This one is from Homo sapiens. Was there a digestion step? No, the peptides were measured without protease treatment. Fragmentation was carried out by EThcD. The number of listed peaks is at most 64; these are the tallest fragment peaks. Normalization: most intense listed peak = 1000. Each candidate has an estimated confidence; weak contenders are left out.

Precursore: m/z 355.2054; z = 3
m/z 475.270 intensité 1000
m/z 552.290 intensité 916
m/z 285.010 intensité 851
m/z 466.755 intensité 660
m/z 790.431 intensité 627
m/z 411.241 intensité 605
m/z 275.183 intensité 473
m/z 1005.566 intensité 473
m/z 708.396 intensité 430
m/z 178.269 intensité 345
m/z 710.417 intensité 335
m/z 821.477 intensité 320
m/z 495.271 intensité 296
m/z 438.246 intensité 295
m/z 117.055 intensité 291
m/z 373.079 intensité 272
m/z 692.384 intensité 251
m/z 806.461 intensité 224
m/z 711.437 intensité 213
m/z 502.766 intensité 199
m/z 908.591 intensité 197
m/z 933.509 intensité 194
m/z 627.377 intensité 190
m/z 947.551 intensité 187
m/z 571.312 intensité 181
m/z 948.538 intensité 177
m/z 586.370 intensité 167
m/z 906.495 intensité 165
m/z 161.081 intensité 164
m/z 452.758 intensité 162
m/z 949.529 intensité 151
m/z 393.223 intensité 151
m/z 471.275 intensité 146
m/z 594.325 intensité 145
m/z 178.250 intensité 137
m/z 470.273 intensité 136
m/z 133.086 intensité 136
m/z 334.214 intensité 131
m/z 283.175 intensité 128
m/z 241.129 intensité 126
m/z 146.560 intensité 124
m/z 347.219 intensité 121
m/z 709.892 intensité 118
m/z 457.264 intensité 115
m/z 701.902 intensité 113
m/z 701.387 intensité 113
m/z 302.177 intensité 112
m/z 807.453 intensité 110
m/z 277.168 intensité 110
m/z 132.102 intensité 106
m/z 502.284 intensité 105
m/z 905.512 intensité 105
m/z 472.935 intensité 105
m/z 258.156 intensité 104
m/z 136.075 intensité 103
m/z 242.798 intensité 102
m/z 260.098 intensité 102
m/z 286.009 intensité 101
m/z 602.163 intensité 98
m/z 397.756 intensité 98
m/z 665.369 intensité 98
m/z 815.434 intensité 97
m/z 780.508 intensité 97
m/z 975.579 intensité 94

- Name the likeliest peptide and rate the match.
  TRYGGRLQI
Match confidence: 0.99

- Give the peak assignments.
  132.102: y1, 136.075: imm Y, 241.129: b2-NH3, 258.156: b2, 275.183: c2, 393.223: a3, 411.241: c7++, 438.246: c3, 466.755: b8++, 475.270: c8++, 495.271: c4, 552.290: c5, 586.370: y5, 627.377: z6, 708.396: c6, 790.431: z7, 806.461: y7, 821.477: c7, 949.529: c8

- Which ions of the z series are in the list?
  z6 and z7.